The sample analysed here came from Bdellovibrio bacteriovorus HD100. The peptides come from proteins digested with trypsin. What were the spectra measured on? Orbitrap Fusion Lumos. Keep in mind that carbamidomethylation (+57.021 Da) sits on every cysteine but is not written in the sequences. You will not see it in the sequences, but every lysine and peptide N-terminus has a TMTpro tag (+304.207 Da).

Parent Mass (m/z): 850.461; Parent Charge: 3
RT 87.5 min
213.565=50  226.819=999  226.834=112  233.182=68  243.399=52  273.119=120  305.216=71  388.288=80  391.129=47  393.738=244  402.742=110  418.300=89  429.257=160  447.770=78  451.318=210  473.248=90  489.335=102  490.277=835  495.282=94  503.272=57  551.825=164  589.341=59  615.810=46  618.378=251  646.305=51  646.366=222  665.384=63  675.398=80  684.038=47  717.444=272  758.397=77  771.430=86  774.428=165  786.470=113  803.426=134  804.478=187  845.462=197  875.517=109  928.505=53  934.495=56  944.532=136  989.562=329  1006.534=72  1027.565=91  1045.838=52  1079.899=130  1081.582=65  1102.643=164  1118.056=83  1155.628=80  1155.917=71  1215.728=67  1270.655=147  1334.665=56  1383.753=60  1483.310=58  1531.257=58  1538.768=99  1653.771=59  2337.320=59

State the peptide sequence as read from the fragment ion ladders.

Precursor at m/z 850.461 and 3+, hence neutral mass 2548.361 Da.

y ladder (C-terminus first), start = water + proton (19.018):
y(n) 490.277: +471.259 = residues left unassigned
y(n) 589.341: +99.064 = V
y(n) 646.366: +57.025 = G
y(n) 774.428: +128.062 = Q
y(n) 845.462: +71.034 = A
y(n) 944.532: +99.070 = V
y(n) 1334.665: +390.133 = residues left unassigned
Intact peptide (MH+) less the final y ion: 1214.70 = residues left unassigned

b ladder (N-terminus first), start = proton (1.007):
b1 418.300: +417.293 = L/I with the terminal +304.21
b2 489.335: +71.035 = A
b3 618.378: +129.043 = E
b4 717.444: +99.066 = V
b5 804.478: +87.034 = S
b6 875.517: +71.039 = A
b7 989.562: +114.045 = N
b8 1102.643: +113.081 = L/I
b9 1215.728: +113.085 = L/I

These singly charged ions give only part of the sequence: LAEVSANLL[390.133]VAQGV[471.259]. Any L could be I.

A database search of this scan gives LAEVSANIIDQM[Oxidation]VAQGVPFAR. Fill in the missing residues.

Gap 390.133 -> DQM[Oxidation] (390.121)
Gap 471.259 -> PFAR (471.259)
The whole peptide comes to 2548.364 Da, against 2548.361 measured.

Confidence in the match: very high
Fragment assignments: y4 (490.28), b7 (989.56), b4 (717.44), b3 (618.38), y6 (646.37), y8 (845.46), b5 (804.48), y7 (774.43), b8 (1102.64), y12-CH4SO (1270.66), y9 (944.53), internal-SAN (273.12), b5-H2O (786.47), b6 (875.52), b2 (489.34), y10-CH4SO (1027.57), y4-NH3 (473.25), b1 (418.30), y11-CH4SO (1155.63), tag ion (305.22), b9 (1215.73), y5 (589.34), y12 (1334.67), internal-DQM[Oxidation] (391.13)